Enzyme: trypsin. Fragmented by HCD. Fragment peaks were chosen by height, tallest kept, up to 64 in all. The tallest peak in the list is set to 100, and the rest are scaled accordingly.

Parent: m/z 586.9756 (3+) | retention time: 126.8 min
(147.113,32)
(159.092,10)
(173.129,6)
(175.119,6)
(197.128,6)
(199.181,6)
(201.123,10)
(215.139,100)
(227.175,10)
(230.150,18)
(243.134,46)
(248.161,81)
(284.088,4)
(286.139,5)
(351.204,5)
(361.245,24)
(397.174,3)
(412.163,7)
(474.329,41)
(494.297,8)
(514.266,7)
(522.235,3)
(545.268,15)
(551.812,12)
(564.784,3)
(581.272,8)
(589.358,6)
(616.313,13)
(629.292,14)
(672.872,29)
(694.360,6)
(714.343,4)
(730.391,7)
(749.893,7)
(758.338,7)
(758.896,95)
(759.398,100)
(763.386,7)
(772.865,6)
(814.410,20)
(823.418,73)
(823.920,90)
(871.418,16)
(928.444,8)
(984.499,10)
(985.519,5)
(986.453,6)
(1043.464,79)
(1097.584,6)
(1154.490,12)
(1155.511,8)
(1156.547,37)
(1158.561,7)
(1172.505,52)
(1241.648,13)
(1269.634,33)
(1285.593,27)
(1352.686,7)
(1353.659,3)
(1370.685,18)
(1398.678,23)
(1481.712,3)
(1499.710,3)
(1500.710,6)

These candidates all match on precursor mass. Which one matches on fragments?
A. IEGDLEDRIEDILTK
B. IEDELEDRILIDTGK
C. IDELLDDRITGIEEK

It is A, IEGDLEDRIEDILTK.

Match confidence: 99%
Labelled peaks: 147.113 (y1); 199.181 (int. IL-28); 215.139 (a2); 227.175 (int. IL); 230.150 (y2-18); 243.134 (b2); 248.161 (y2); 286.139 (int. GDL); 361.245 (y3); 397.174 (b4-18); 474.329 (y4); 494.297 (y8(2+)); 514.266 (int. LEDR); 551.812 (y9(2+)); 589.358 (y5); 672.872 (y11(2+)); 730.391 (y12(2+)); 749.893 (y13-18(2+)); 758.896 (y13(2+)); 759.398 (y13(2+)+i); 814.410 (y14-18(2+)); 823.418 (y14(2+)); 823.920 (y14(2+)+i); 928.444 (b8); 1285.593 (b11); 1370.685 (a12); 1398.678 (b12)